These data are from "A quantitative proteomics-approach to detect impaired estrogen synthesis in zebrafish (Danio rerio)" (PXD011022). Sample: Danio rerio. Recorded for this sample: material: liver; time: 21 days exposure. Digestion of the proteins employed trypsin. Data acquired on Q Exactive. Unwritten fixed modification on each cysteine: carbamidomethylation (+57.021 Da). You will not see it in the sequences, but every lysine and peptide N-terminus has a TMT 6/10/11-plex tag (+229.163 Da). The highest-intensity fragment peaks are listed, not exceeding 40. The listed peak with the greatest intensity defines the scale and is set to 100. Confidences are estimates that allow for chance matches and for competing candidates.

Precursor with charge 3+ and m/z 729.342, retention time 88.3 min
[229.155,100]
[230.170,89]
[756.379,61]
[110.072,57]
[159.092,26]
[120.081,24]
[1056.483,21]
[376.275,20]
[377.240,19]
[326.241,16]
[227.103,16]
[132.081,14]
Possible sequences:
  FYTDEGNWDLTGNNTPI, strong
Chemical formula: C95[13C]4H141N22[15N]O33 | Calculated monoisotopic mass: 2185.0167 Da | Matched intensity: 73% | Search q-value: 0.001 | Source protein: Catalase (cat, A0A8M1PAV5) | Residues: 136-152 | Precursor neutral mass: 2185.004 Da | Specificity: one end was not made by the enzyme | Stretches of unproven order: Y2-D4, E5-N7, W8-T15, P16-I17
Fragment annotation:
m/z 120.081: imm F
m/z 159.092: imm W
m/z 229.155: y2
m/z 230.170: tag ion
m/z 377.240: b1
m/z 756.379: b4
m/z 1056.483: b7